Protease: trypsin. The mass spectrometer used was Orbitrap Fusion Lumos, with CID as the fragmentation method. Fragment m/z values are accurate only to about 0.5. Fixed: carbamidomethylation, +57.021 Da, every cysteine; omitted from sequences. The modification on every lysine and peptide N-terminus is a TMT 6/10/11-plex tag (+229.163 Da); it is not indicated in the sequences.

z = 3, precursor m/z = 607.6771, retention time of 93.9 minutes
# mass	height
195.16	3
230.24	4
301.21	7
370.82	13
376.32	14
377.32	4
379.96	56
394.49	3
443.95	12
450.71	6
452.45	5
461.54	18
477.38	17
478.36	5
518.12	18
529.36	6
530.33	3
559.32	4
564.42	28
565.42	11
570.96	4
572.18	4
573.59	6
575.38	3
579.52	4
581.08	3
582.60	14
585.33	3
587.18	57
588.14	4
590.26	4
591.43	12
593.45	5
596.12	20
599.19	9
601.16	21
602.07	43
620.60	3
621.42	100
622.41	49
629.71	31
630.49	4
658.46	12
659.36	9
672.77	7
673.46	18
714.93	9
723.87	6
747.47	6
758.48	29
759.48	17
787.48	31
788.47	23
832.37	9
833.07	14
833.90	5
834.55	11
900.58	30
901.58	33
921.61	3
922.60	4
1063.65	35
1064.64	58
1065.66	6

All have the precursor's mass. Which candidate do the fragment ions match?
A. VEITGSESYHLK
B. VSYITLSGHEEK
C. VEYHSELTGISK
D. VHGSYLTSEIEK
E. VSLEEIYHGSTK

E
Series b and y, matched ions: 5 for A, 6 for B, 7 for C, 7 for D and 19 for E.

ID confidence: 99%
Marked peaks:
301.21,a1
376.32,y1
377.32,y1 iso1
379.96,y5^2
450.71,b6^2
461.54,y6^2
477.38,y2
478.36,y2 iso1
518.12,y7^2
529.36,b3
564.42,y3
565.42,y3 iso1
582.60,y8^2
601.16,b8^2
602.07,precursor-H2O^3
621.42,y4
622.41,y4 iso1
629.71,b9^2
658.46,b4
758.48,y5
759.48,y5 iso1
787.48,b5
900.58,b6
921.61,y6
1063.65,b7